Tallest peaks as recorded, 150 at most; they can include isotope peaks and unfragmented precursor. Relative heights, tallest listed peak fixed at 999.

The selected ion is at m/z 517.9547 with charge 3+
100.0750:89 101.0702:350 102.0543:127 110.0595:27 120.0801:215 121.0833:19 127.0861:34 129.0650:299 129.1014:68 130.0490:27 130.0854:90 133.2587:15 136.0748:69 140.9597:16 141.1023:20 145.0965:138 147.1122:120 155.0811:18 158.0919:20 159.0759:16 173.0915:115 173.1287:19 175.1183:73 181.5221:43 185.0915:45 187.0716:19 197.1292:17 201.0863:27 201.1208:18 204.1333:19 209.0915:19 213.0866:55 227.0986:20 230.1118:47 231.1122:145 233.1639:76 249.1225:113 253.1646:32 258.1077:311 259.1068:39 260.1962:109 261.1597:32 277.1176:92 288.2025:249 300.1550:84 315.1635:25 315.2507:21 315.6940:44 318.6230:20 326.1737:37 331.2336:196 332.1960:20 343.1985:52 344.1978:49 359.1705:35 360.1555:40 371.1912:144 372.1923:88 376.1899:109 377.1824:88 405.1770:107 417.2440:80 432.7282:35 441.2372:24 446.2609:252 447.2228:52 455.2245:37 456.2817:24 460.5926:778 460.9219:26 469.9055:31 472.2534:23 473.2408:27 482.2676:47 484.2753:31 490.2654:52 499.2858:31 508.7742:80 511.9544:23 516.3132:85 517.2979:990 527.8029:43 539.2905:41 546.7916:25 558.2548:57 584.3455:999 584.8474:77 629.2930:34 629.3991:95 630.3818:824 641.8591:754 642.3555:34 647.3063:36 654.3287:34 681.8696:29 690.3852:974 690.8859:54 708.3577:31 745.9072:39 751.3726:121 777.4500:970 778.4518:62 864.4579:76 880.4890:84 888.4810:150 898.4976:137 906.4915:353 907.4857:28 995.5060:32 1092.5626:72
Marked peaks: E immonium 102.05; a2 145.10; b2-H2O 155.08; y1-NH3 158.09; b2 173.09; y1 175.12; y2 288.20; y3 417.24; y8-NH3 2+ 441.24; y12 3+ 460.59; internal PDIR 482.27; y4-NH3 499.29; precursor-H2O 3+ 511.95; y4 516.31; y9 2+ 527.80; y10 2+ 584.35; y10 2+ iso1 584.85; y5 629.40; y11 2+ 641.86; y11 2+ iso1 642.36; y12-NH3 2+ 681.87; y12 2+ 690.39; y12 2+ iso1 690.89; y8-H2O 880.49; y8 898.50
Top hit: ATPDIRPGDIVEIR (prob. 0.99)
Molecular formula: C67H114N20O22
Mass error: +0.4 ppm
Intensity explained: 37%
Organism: Pisum sativum
Further peaks fit a co-eluting peptide: GAEFIADALK (2+), giving b2 129.07; y1 147.11; b3 258.11; y2 260.20; y3 331.23; b4 405.18; y4 446.26; y5 517.30; y6 630.38; y7 777.45; y8 906.49

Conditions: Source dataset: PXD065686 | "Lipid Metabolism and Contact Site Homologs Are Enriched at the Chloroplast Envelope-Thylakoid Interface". The sample is from Lathyrus oleraceus. Sample conditions: material: chloroplast membrane fraction; extract: sucrose gradient membrane fraction, in-gel tryptic digest. The digesting enzyme was trypsin. Recorded on Orbitrap Eclipse.